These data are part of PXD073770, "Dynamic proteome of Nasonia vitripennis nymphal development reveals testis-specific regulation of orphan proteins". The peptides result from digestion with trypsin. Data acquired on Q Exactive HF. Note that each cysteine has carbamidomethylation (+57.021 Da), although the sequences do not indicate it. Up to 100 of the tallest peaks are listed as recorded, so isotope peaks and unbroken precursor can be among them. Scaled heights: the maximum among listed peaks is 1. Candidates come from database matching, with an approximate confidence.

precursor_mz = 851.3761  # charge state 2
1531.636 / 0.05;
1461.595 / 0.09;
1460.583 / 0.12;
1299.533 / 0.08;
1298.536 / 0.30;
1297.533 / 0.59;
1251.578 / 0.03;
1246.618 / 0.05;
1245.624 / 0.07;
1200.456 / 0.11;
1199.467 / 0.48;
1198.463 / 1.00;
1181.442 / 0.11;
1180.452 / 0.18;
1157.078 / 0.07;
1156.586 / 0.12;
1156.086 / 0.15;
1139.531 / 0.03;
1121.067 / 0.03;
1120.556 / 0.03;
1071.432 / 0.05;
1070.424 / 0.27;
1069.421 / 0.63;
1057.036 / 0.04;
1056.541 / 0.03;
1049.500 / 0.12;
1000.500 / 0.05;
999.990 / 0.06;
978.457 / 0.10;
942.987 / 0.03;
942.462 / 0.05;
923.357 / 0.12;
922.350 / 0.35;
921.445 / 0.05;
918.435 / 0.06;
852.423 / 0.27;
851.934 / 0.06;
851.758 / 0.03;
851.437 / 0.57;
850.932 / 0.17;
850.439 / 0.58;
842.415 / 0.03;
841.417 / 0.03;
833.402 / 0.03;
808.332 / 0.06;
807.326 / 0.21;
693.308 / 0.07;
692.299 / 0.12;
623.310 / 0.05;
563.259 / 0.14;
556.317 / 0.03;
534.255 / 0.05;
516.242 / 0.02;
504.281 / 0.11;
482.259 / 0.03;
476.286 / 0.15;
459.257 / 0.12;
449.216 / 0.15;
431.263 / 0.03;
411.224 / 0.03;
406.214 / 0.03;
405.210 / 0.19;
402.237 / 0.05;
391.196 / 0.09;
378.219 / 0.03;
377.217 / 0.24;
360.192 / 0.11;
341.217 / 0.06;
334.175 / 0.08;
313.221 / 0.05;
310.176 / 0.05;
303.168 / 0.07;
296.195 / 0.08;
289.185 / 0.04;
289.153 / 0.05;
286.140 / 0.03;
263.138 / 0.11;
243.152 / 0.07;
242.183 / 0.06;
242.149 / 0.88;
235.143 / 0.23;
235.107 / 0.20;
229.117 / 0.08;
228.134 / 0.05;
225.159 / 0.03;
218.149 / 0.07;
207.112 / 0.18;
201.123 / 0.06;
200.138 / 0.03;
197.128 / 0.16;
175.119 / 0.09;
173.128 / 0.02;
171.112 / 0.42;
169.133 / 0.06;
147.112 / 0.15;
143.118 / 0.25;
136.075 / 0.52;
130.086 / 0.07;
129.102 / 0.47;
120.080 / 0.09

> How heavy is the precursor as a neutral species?
The neutral mass is 1700.738 Da, from (m/z − 1.00728) × 2.

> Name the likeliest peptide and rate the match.
- GLAYVEFDDENCAAK, very high, 99%

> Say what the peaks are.
147.11  y1 +K
218.15  y2 +A
289.19  y3 +A
449.22  y4 +C
563.26  y5 +N
692.30  y6 +E
807.33  y7 +D
922.35  y8 +D
1069.42  y9 +F
1198.46  y10 +E
1297.53  y11 +V
1460.58  y12 +Y
1531.64  y13 +A
171.11  b2 +GL
242.15  b3 +A
405.21  b4 +Y
504.28  b5 +V
129.10  y1-H2O
130.09  y1-NH3
200.14  y2-H2O
201.12  y2-NH3
1180.45  y10-H2O
143.12  a2
377.22  a4
476.29  a5
207.11  int(AY-CO)
229.12  int(VE)
235.11  int(AY)
235.14  int(YV-CO)
263.14  int(YV)
334.18  int(AYV)
120.08  imm. F
136.08  imm. Y
243.15  b3 isotope
378.22  a4 isotope
406.21  b4 isotope
693.31  y6 isotope
808.33  y7 isotope
923.36  y8 isotope
1070.42  y9 isotope
1071.43  y9 2nd isotope
1199.47  y10 isotope
1298.54  y11 isotope
1299.53  y11 2nd isotope
1461.60  y12 isotope

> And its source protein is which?
RRM domain-containing protein (A0A7M7G434), residues 813 to 827.

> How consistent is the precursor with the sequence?
Calculation gives m/z 851.3749, hence an error of +1.4 ppm.

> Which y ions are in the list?
y1, y2, y3, y4, y5, y6, y7, y8, y9, y10, y11, y12 and y13.

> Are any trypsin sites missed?
No missed sites.